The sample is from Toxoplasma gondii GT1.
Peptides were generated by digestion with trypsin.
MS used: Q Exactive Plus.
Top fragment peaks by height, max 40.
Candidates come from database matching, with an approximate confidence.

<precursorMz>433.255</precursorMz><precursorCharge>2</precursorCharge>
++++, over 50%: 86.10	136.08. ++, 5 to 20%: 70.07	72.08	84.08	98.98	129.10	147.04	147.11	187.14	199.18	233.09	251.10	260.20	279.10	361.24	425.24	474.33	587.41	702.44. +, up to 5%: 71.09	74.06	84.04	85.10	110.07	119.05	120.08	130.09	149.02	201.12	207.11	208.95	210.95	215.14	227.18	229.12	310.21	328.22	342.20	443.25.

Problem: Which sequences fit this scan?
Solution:
1. YDILTLK (prob. 0.99)

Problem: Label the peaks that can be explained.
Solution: 74.06 [T immonium]; 84.08 [K-NH3 immonium]; 86.10 [L/I immonium]; 129.10 [y(1)-H2O]; 130.09 [y(1)-NH3]; 136.08 [Y immonium]; 147.11 [y(1)]; 187.14 [int LT-CO]; 199.18 [int IL-CO]; 201.12 [int DI-CO]; 215.14 [int LT]; 227.18 [int IL]; 229.12 [int DI]; 251.10 [a(2)]; 260.20 [y(2)]; 279.10 [b(2)]; 310.21 [int ILT-H2O]; 328.22 [int ILT]; 342.20 [int DIL]; 361.24 [y(3)]; 443.25 [int DILT]; 474.33 [y(4)]; 587.41 [y(5)]; 702.44 [y(6)]

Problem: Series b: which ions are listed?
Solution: b2.

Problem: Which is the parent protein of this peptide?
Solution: CCT-theta (TGGT1_287500, S7UPG8), residues 308 to 314.